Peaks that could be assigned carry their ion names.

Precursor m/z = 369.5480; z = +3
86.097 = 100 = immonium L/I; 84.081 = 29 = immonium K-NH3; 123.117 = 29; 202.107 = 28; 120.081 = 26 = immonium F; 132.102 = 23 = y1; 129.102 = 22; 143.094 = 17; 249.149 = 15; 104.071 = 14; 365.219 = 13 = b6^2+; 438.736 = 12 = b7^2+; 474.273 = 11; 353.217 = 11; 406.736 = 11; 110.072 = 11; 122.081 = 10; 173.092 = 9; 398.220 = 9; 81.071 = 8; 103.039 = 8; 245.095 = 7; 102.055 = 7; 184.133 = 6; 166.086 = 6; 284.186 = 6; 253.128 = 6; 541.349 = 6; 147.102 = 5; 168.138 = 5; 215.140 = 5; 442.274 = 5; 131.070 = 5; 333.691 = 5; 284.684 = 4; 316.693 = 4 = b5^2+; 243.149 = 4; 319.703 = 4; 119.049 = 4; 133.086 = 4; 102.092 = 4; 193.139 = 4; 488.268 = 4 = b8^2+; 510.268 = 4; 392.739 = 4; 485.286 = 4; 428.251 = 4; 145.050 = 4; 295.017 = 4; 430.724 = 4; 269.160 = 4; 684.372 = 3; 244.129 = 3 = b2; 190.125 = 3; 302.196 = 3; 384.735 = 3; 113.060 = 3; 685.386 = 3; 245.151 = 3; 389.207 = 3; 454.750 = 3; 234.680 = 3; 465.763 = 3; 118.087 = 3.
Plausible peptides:
1) KDFKIPM(ox)VL (prob. 98%)
PTMs: oxidation on M7
Formula: C52H87N11O13S
Backbone bonds with an ion: 5 of 8
Protein match: Exocyst complex component 5 (EXOC5, O00471)
Location: 643-651
Species: Homo sapiens

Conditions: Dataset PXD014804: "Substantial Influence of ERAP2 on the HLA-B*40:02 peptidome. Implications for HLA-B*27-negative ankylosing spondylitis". Sample source (organism): Homo sapiens. Conditions of this sample: strain: HMy2.C1R transfected with HLA-B*40:02; material: B lymphoblastoid cells; extract: HLA class I-bound peptides (W6/32 immunoaffinity, acid elution). No digest: the peptides were measured without adding a protease. The measurements used Q Exactive as the mass spectrometer and HCD for fragmentation.